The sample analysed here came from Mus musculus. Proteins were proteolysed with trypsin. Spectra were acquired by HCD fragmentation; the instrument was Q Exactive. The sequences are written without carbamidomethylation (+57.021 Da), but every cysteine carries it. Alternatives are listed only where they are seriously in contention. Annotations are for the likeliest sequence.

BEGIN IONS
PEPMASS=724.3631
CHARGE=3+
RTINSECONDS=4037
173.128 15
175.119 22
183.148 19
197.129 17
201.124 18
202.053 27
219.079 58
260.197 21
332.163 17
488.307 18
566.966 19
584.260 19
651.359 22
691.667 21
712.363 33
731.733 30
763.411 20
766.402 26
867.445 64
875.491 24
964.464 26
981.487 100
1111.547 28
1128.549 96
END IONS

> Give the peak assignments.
{"b2": 219.079, "y2": 260.197, "b3": 332.163, "y4": 488.307, "b6-64": 712.363, "y6": 766.402, "y7": 867.445, "y8-17": 964.464, "y8": 981.487, "y9": 1128.549}

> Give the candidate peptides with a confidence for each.
AM[Oxidation]LK[GG]DSGPLFNTDYDILK
Confidence: 0.99

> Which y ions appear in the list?
y2, y4, y6, y7, y8 and y9.